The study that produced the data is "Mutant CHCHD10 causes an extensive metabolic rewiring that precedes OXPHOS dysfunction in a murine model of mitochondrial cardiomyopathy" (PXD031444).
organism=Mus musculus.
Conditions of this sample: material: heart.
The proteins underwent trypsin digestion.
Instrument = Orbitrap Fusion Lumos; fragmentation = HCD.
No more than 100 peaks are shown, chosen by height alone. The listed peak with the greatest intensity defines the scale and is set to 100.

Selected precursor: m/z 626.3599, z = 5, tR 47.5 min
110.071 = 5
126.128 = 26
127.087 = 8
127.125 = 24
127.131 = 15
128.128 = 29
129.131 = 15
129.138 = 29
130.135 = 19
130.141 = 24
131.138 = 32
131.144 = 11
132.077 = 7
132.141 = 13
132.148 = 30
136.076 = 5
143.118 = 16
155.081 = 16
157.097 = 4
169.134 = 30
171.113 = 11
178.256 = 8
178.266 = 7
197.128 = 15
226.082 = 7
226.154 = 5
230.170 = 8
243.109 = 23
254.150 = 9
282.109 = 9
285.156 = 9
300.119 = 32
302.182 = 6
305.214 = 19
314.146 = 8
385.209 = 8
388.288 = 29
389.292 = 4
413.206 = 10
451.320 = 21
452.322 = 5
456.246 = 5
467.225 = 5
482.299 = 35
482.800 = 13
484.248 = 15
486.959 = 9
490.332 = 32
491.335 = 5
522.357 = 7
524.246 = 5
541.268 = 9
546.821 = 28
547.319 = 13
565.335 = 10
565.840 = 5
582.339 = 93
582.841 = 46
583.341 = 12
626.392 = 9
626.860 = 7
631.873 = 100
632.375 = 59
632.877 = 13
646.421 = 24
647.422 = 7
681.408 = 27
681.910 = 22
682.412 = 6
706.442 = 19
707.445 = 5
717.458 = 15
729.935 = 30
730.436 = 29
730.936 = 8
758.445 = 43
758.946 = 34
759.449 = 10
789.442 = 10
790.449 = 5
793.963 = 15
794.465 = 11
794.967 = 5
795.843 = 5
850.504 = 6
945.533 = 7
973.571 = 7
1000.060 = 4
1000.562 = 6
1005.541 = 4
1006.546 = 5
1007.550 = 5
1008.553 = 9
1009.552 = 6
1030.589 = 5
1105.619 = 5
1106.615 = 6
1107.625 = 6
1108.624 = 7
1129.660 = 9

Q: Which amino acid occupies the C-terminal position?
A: Lysine, i.e. K.

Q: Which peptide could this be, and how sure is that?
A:
1. AVNQAGVGK[TMTpro]PSDLAGPVVAETRPGTK[TMTpro] - confident, 99%

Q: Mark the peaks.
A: reporter ion = 126.128, int. GP-CO = 127.087, reporter ion = 127.125, reporter ion = 127.131, reporter ion = 128.128, reporter ion = 129.131, reporter ion = 129.138, reporter ion = 130.135, reporter ion = 130.141, reporter ion = 131.138, reporter ion = 131.144, reporter ion = 132.141, reporter ion = 132.148, a2 = 143.118, int. GP = 155.081, int. GV = 157.097, int. PV-CO = 169.134, b2 = 171.113, int. PV = 197.128, int. NQ = 243.109, int. GPV = 254.150, int. PSD-H2O = 282.109, b3 = 285.156, int. PSD = 300.119, whole tag = 305.214, int. NQA = 314.146, int. PSDL = 413.206, y1 = 451.320, y1 isotope = 452.322, b5-NH3 = 467.225, y6 2+ = 482.299, y6 2+ isotope = 482.800, b5 = 484.248, y11 3+ = 486.959, int. GK[TMTpro] = 490.332, int. GK[TMTpro] isotope = 491.335, b6-NH3 = 524.246, b6 = 541.268, y7 2+ = 546.821, y7 2+ isotope = 547.319, b9 2+ = 565.335, b9 2+ isotope = 565.840, y8 2+ = 582.339, y8 2+ isotope = 582.841, y8 2+ 2nd isotope = 583.341, y9 2+ = 631.873, y9 2+ isotope = 632.375, y9 2+ 2nd isotope = 632.877, int. GVGK[TMTpro] = 646.421, int. GVGK[TMTpro] isotope = 647.422, y10 2+ = 681.408, y10 2+ isotope = 681.910, y10 2+ 2nd isotope = 682.412, y4 = 706.442, y4 isotope = 707.445, y11 2+ = 729.935, y11 2+ isotope = 730.436, y11 2+ 2nd isotope = 730.936, y12 2+ = 758.445, y12 2+ isotope = 758.946, y12 2+ 2nd isotope = 759.449, y13 2+ = 793.963, y13 2+ isotope = 794.465, y13 2+ 2nd isotope = 794.967, y14 2+ = 850.504, y17 2+ = 1000.060, y17 2+ isotope = 1000.562, b9 = 1129.660

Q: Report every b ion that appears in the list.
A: b2, b3, b5, b6 and b9.

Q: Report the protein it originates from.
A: Myomesin-1 (Myom1, Q62234), residues 1099 to 1124.

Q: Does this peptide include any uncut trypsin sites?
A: None.